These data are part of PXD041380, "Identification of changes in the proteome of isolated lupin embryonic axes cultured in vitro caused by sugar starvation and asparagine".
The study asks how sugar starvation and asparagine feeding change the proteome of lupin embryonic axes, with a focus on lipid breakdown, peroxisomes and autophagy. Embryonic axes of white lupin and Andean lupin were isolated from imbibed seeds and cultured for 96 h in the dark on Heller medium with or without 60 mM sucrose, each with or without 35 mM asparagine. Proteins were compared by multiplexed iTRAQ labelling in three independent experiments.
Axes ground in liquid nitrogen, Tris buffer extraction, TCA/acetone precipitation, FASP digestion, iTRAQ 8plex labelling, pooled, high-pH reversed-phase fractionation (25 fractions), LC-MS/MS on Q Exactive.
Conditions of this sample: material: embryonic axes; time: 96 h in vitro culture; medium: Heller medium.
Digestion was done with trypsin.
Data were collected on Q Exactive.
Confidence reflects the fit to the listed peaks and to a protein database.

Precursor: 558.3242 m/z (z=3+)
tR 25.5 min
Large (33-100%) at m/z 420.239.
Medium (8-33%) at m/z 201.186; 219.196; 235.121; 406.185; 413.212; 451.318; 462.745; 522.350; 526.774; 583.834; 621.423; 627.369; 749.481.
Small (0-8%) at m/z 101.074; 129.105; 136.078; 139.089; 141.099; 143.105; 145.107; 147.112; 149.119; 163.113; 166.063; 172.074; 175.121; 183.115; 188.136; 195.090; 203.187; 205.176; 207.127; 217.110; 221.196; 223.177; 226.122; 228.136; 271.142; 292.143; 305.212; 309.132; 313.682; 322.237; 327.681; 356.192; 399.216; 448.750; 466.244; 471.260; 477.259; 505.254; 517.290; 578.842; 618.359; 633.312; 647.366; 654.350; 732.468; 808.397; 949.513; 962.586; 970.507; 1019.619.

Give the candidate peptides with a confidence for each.
(+304.21)-DPHGNVQVAK(+304.21) [secure, 99%]

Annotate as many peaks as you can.
228.136 (VQ internal); 271.142 (GNV internal); 305.212 (intact tag); 309.132 (HGN internal); 327.681 (b3^2); 356.192 (b4^2); 406.185 (PHGN internal); 413.212 (b5^2); 420.239 (b1); 451.318 (y1); 462.745 (b6^2); 505.254 (PHGNV internal); 517.290 (b2); 522.350 (y2); 526.774 (b7^2); 578.842 (y8^2); 621.423 (y3); 627.369 (y9^2); 633.312 (PHGNVQ internal); 654.350 (b3); 749.481 (y4); 808.397 (b5-17); 962.586 (y6); 1019.619 (y7)